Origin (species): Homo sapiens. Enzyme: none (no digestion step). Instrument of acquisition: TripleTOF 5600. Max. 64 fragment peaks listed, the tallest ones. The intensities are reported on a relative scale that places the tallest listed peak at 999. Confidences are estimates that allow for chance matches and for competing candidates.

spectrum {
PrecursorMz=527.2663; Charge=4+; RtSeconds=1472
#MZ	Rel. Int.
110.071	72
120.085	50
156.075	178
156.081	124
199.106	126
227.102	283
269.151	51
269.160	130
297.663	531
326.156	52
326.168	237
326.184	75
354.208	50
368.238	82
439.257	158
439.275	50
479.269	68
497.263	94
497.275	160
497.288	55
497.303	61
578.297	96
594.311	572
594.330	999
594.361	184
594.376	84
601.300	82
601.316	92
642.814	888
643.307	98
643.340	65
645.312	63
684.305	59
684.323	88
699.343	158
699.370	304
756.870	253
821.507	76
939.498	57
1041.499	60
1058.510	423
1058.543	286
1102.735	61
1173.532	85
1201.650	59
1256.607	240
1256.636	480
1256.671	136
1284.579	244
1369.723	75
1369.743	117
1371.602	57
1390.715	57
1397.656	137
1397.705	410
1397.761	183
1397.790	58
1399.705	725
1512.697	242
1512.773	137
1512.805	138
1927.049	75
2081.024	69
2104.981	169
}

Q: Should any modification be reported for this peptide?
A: No modifications to list.

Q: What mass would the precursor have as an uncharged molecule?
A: The m/z less the proton mass (1.00728), all multiplied by 4, is 2105.036 Da.

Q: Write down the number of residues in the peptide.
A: 17 residues long.

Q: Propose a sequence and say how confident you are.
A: DPREFAWRDPELPEVIH (confident, 99%)

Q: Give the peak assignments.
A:
110.071 → Imm-H
156.075 → y1
269.160 → y2
297.663 → y5²⁺
326.168 → int. PEV
354.208 → y6²⁺
368.238 → y3
439.257 → int. LPEV
479.269 → y4-H2O
497.275 → y4
594.311 → y10-NH3²⁺
594.330 → y5
601.316 → int. PREFA
645.312 → b5
756.870 → b12²⁺
1041.499 → b8-NH3
1058.510 → b8
1173.532 → b9
1390.715 → y11
1512.697 → b12

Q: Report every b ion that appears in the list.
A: b5, b8, b9 and b12.

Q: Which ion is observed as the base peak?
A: You are looking at y5 at m/z 594.330, which corresponds to the last 5 residues (PEVIH), charge 1+.